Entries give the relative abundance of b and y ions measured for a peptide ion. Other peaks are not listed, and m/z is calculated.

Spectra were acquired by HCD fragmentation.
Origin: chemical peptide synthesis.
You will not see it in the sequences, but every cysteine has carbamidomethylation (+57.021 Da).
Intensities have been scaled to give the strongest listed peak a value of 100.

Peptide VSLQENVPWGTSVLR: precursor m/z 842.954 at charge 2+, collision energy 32
175.119	3	y1
187.108	2	b2
288.203	1	y2
300.192	1	b3
387.271	1	y3
428.250	2	b4
474.303	2	y4
507.790	1	y9 2+
557.293	2	b5
575.351	1	y5
632.373	6	y6
671.336	5	b6
770.404	4	b7
818.452	4	y7
867.457	1	b8
915.505	100	y8
1014.573	9	y9
1128.616	14	y10
1257.659	14	y11
1385.717	4	y12
1498.801	1	y13
1585.833	1	y14

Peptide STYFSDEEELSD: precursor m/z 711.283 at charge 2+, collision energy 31
134.045	26	y1
189.087	11	b2
221.077	100	y2
352.150	9	b3
701.278	5	b6
923.348	7	y8
959.363	4	b8
1088.406	9	b9

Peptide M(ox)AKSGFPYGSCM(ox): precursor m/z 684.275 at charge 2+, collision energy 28
166.053	66	y1
219.080	12	b2
326.084	100	y2
347.175	9	b3
368.178	10	b7 2+
413.116	26	y3
434.207	6	b4
449.710	2	b8 2+
470.137	26	y4
478.221	8	b9 2+
491.228	5	b5
521.737	4	b10 2+
633.201	11	y5
638.297	67	b6
730.253	97	y6
735.349	6	b7
877.322	5	y7
898.413	25	b8
955.434	12	b9
1021.375	1	y9
1042.466	14	b10
1149.470	6	y10
1202.497	10	b11
1220.507	4	y11

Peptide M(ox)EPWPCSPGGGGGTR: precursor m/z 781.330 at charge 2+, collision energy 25
175.119	2	y1
277.085	10	b2
374.138	6	b3
501.725	23	y11 2+
560.217	15	b4
594.764	5	y12 2+
643.291	65	y13 2+
657.270	1	b5
658.327	14	y8
745.359	7	y9
817.301	2	b6
904.333	2	b7
905.389	4	y10
1002.442	100	y11
1188.521	4	y12
1285.574	21	y13

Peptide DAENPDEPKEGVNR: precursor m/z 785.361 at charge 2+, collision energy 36
175.119	9	y1
187.071	36	b2
289.162	7	y2
316.114	26	b3
388.230	1	y3
400.225	12	y7 2+
430.157	8	b4
445.252	32	y4
464.746	1	y8 2+
522.259	5	y9 2+
527.210	1	b5
570.786	56	y10 2+
574.294	20	y5
627.807	12	y11 2+
642.237	1	b6
692.329	3	y12 2+
702.389	8	y6
727.847	1	y13 2+
771.279	1	b7
799.442	100	y7
928.485	38	y8
1043.512	18	y9
1125.469	1	b10
1140.564	63	y10
1254.607	9	y11

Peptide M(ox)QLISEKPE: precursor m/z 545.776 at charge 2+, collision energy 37
148.060	3	y1
245.113	100	y2
276.101	62	b2
351.687	1	y6 2+
373.208	21	y3
389.185	52	b3
408.229	1	y7 2+
472.250	1	b8 2+
472.258	1	y8 2+
502.251	7	y4
589.283	30	y5
702.367	20	y6
815.451	8	y7
943.492	1	b8
943.509	1	y8

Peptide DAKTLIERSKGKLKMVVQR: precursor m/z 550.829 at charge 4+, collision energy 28
175.119	27	y1
187.071	12	b2
303.178	10	y2
315.166	4	b3
380.729	11	y6 2+
402.246	14	y3
416.214	4	b4
437.271	5	y7 2+
443.261	3	b12 3+
477.298	6	y12 3+
480.956	8	b13 3+
501.314	22	y4
501.318	22	y8 2+
523.654	54	b14 3+
558.007	11	y14 3+
567.334	27	b15 3+
571.830	5	b10 2+
629.384	100	y16 3+
632.355	44	y5
664.388	7	b12 2+
672.082	41	y17 3+
720.930	8	b13 2+
760.450	7	y6

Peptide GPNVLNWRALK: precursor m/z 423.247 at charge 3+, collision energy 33
147.113	74	y1
155.081	42	b2
260.197	25	y2
269.124	20	b3
331.234	3	y3
337.211	7	y5 2+
368.193	7	b4
394.232	30	y6 2+
450.774	61	y7 2+
487.335	13	y4
500.309	32	y8 2+
557.330	39	y9 2+
605.856	2	y10 2+
673.414	43	y5
787.457	100	y6
900.541	60	y7

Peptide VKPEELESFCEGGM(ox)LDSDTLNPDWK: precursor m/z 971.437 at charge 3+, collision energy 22
147.113	6	y1
228.171	20	b2
333.192	21	y2
448.219	2	y3
454.266	1	b4
545.272	100	y4
583.309	4	b5
652.312	3	y11 2+
659.315	37	y5
674.808	4	b11 2+
696.393	5	b6
703.319	3	b12 2+
725.830	6	y12 2+
731.830	4	b13 2+
754.340	5	y13 2+
772.399	11	y6
782.851	6	y14 2+
805.347	20	b14 2+
825.435	14	b7
847.372	5	y15 2+
861.889	18	b15 2+
873.446	14	y7
912.467	5	b8
919.403	33	b16 2+
927.388	11	y16 2+
962.919	10	b17 2+
988.473	12	y8
1000.922	5	y17 2+
1020.432	12	b18 2+
1044.438	8	y18 2+
1059.536	13	b9
1070.956	6	b19 2+
1075.505	25	y9
1108.959	3	y19 2+
1127.498	9	b20 2+
1184.520	50	b21 2+
1190.532	35	y10
1219.566	7	b10
1290.559	9	b23 2+
1303.616	16	y11
1343.070	17	y23 2+
1348.609	7	b11
1383.599	3	b24 2+
1405.630	3	b12
1462.652	3	b13
1507.673	2	y13
1564.695	4	y14
1609.687	2	b14

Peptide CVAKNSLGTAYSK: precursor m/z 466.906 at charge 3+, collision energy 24
147.113	12	y1
234.145	7	y2
260.106	16	b2
285.150	3	y5 2+
330.660	10	b6 2+
387.202	5	b7 2+
397.208	7	y3
415.713	2	b8 2+
459.238	4	b4
466.237	45	b9 2+
468.245	14	y4
534.788	3	y10 2+
569.293	11	y5
570.306	42	y11 2+
573.281	3	b5
619.841	6	y12 2+
626.314	100	y6
660.313	24	b6
739.398	7	y7
773.397	4	b7
826.430	3	y8
940.473	4	y9

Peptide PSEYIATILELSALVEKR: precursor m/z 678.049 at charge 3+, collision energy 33
175.119	21	y1
185.092	20	b2
303.214	28	y2
314.135	20	b3
322.708	5	y5 2+
358.227	2	y6 2+
401.743	14	y7 2+
432.257	16	y3
458.285	11	y8 2+
477.198	24	b4
522.806	6	y9 2+
531.325	31	y4
579.348	11	y10 2+
590.282	15	b5
635.890	5	y11 2+
644.409	38	y5
661.319	16	b6
686.414	8	y12 2+
715.446	43	y6
721.932	22	y13 2+
762.367	27	b7
778.475	8	y14 2+
802.478	100	y7
860.006	8	y15 2+
875.451	15	b8
915.562	60	y8
924.527	5	y16 2+
968.044	14	y17 2+
988.535	7	b9
1044.605	54	y9
1117.578	6	b10
1157.689	43	y10
1270.773	10	y11
1371.821	9	y12
1442.858	6	y13

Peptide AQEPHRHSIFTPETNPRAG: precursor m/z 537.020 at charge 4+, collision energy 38
147.076	2	y2
200.103	21	b2
200.619	4	y4 2+
303.178	4	y3
308.164	5	y6 2+
329.146	6	b3
400.230	100	y4
421.212	4	y8 2+
428.712	6	b7 2+
472.228	37	b8 2+
514.273	27	y5
528.274	4	y14 3+
528.770	23	b9 2+
602.305	22	b10 2+
615.321	34	y6
645.328	3	y12 2+
652.828	11	b11 2+
719.358	6	b6
744.363	8	y7
765.876	2	b13 2+
841.416	5	y8
856.417	3	b7
943.449	4	b8
1056.533	3	b9

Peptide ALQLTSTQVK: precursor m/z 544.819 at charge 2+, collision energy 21
147.113	30	y1
185.128	50	b2
313.187	74	b3
452.759	100	y8 2+
475.287	25	y4
562.320	36	y5
663.367	83	y6
776.451	76	y7
904.510	49	y8

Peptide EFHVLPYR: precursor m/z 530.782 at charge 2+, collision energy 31
175.119	12	y1
277.118	1	b2
338.182	2	y2
392.727	100	y6 2+
414.177	46	b3
435.235	56	y3
466.261	15	y7 2+
513.246	15	b4
548.319	99	y4
626.330	5	b5
647.388	90	y5
784.446	23	y6
886.446	1	b7